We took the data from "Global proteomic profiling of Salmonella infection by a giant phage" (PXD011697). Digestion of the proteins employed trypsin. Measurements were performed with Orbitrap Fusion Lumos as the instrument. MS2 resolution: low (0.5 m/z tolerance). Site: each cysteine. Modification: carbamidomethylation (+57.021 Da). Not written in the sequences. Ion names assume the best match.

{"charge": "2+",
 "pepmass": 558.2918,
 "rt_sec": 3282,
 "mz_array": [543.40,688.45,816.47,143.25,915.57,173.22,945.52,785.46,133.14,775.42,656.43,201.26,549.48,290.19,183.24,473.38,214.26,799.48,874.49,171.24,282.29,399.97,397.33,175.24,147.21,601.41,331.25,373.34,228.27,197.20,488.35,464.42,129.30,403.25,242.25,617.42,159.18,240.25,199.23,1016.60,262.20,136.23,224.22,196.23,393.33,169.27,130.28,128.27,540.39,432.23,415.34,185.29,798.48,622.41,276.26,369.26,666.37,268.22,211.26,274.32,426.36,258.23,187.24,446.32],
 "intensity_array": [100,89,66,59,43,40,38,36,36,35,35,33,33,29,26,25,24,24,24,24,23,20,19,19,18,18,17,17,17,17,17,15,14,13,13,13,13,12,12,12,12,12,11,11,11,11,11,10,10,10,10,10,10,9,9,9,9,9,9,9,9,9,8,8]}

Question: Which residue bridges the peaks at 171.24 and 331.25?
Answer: The observed gap, 160.01, agrees with the residue mass of cysteine (C) with carbamidomethylation, 160.03.

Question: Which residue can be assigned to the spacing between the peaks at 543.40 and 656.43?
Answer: Between the peaks lies a gap of 113.03, matching leucine or isoleucine (L/I), for which the residue mass is 113.08.

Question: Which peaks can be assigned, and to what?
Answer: 147.21 y1 +K, 276.26 y2 +E, 446.32 y4 +GL, 543.40 y5 +P, 656.43 y6 +L, 785.46 y7 +E, 393.33 y7^2, 945.52 y8 +C, 473.38 y8^2, 171.24 b2 +GL, 331.25 b3 +C, 258.23 y2-H2O, 143.25 a2, 432.23 a4, 549.48 precursor-H2O^2

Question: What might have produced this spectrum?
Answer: GLCELPGLEK (firm, 99%)

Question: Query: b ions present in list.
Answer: b2 and b3.

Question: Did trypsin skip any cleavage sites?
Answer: Zero.